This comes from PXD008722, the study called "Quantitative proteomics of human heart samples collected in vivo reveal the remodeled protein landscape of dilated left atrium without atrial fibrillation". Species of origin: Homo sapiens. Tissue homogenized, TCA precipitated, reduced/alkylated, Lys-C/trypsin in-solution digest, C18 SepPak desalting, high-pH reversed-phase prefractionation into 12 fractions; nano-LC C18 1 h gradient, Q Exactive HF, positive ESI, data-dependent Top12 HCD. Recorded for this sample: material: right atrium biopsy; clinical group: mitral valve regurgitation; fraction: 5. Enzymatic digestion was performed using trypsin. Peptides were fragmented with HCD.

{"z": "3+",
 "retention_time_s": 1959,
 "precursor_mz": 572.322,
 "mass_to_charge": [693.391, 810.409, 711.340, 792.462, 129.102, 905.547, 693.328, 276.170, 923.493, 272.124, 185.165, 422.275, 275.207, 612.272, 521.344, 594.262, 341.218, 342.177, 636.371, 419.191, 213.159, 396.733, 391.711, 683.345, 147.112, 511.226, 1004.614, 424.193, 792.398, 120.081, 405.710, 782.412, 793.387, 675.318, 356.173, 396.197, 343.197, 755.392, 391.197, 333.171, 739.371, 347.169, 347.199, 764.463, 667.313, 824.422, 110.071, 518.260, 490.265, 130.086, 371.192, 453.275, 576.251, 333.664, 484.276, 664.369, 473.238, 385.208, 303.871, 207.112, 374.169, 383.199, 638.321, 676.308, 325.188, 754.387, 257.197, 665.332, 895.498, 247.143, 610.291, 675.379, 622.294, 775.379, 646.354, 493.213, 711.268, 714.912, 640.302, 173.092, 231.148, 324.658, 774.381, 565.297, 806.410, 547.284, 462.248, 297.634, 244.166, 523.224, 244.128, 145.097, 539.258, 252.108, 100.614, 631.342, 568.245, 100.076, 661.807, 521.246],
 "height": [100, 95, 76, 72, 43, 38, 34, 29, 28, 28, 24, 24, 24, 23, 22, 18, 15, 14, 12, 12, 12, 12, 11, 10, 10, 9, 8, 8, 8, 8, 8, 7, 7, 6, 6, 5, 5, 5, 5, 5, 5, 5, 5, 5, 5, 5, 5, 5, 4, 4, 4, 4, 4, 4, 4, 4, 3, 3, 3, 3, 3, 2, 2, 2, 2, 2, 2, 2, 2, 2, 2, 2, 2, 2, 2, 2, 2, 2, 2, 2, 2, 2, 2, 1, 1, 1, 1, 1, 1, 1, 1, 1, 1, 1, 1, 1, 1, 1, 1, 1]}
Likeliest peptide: ATNHSTVVLVGDVFKK
Certainty: confident, 99%
Mods: none; Elemental formula: C77H127N21O23; Monoisotopic mass: 1713.9414 Da; Share of listed intensity explained: 84%; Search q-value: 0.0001; Protein's organism: Homo sapiens; Measured neutral mass: 1713.944 Da; Order not fixed by the main ion series: A1-T2
Matched peaks:
| m/z | ion |
|---|---|
| 110.07 | imm(H) |
| 120.08 | imm(F) |
| 129.10 | y1-H2O |
| 130.09 | y1-NH3 |
| 145.10 | a2 |
| 147.11 | y1 |
| 173.09 | b2 |
| 185.17 | internal VL-CO |
| 213.16 | internal VL |
| 247.14 | internal VF |
| 252.11 | internal NH |
| 257.20 | y2-H2O |
| 272.12 | internal VGD |
| 275.21 | y2 |
| 276.17 | internal FK |
| 297.63 | b6-H2O^2+ |
| 347.17 | b7-H2O^2+ |
| 347.20 | y6^2+ |
| 356.17 | b7^2+ |
| 371.19 | internal VGDV |
| 385.21 | internal LVGD |
| 396.20 | a4 |
| 396.73 | y7^2+ |
| 405.71 | b8^2+ |
| 419.19 | internal GDVF |
| 422.28 | y3 |
| 424.19 | b4 |
| 453.28 | y8^2+ |
| 462.25 | b9^2+ |
| 490.27 | internal DVFK |
| 493.21 | b5-H2O |
| 511.23 | b5 |
| 521.34 | y4 |
| 594.26 | b6-H2O |
| 612.27 | b6 |
| 636.37 | y5 |
| 675.38 | y6-H2O |
| 683.35 | a7 |
| 693.33 | b7-H2O |
| 693.39 | y6 |
| 711.34 | b7 |
| 714.91 | y13^2+ |
| 782.41 | a8 |
| 792.40 | b8-H2O |
| 792.46 | y7 |
| 793.39 | b8-NH3 |
| 810.41 | b8 |
| 895.50 | a9 |
| 905.55 | y8 |
| 923.49 | b9 |
| 1004.61 | y9 |